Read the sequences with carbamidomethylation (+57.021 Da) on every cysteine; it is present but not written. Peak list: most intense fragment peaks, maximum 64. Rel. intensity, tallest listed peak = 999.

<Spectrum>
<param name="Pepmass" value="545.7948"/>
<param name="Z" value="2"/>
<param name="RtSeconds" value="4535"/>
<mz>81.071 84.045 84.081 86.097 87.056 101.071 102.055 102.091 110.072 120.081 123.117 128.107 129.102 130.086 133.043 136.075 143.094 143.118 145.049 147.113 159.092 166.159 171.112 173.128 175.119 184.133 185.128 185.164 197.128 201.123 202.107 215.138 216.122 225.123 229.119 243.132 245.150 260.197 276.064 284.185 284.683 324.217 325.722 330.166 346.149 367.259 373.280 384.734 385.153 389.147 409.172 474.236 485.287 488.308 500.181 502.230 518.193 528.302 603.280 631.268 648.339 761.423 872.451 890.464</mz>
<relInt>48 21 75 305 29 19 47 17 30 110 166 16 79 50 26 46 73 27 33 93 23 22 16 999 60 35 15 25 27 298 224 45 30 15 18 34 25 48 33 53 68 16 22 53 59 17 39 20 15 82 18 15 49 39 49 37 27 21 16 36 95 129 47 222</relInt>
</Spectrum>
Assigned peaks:
ion	m/z
y1 +K	147.113
y2 +L	260.197
y3 +L	373.280
y4 +D	488.308
y5 +C	648.339
y6 +L	761.423
y7 +E	890.464
b2 +SL	201.123
b3 +E	330.166
b5 +LC	603.280
y1-H2O	129.102
y1-NH3	130.086
y7-H2O	872.451
a2	173.128
int(LE-CO)	215.138
int(LE-H2O)	225.123
int(DL)	229.119
int(LE)	243.132
int(CD)	276.064
int(LCD)	389.147
int(LCDL)	502.230
int(ELCD)	518.193
Imm-E-H2O	84.045
Imm-K-NH3	84.081
Imm-L/I	86.097
Imm-E	102.055
Imm-C(cam)	133.043
Interpretation: SLELCDLLK (very strong)
Mods: only the fixed ones
Molecular formula: C47H83N11O16S
Intensity explained: 65%
Backbone bonds with an ion: 7 of 8
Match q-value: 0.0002
Species: Ectocarpus siliculosus
Order not shown by the fragments: S1-L2

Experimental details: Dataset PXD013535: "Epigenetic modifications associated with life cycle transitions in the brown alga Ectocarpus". Sample source (organism): Ectocarpus siliculosus. The sample: strain: Ec32; material: histones from isolated nuclei; extract: acid-extracted histones, SDS-PAGE gel band, protease digest. Digestion of the proteins employed trypsin. Which instrument and fragmentation? Q Exactive HF-X and HCD.